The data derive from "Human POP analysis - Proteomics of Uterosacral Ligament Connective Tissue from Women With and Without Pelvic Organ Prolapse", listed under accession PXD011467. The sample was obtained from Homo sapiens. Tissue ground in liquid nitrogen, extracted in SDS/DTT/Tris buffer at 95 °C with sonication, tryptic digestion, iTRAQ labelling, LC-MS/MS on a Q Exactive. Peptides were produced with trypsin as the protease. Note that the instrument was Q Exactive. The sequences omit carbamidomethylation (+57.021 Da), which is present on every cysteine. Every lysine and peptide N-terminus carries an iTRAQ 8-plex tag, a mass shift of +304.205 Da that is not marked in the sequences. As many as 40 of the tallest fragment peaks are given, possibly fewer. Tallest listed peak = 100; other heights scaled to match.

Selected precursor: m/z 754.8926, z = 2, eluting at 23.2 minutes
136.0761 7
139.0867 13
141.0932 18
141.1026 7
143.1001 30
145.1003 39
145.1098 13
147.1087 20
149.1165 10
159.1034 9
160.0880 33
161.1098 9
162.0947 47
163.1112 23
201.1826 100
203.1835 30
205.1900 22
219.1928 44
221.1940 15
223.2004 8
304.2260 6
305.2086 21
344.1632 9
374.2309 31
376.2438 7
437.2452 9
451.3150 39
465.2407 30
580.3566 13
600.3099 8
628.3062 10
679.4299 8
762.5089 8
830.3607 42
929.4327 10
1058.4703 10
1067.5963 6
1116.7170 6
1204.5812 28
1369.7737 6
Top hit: CYSDVEK
Confidence: 98%
Molecular formula: C51[13C]14H105N15[15N]2O21S; Theoretical neutral mass: 1507.7802 Da; Error: -6.3 ppm; Intensity explained: 26%; From protein: Hemopexin (HPX, P02790); Protein positions: 435-441; Neutral mass: 1507.771 Da
Assignments: 830.3607 [b4] | 451.3150 [y1] | 465.2407 [b1] | 305.2086 [intact tag] | 580.3566 [y2] | 929.4327 [b5] | 1058.4703 [b6] | 628.3062 [b2] | 437.2452 [a1] | 679.4299 [y3] | 600.3099 [a2] | 136.0761 [immonium Y]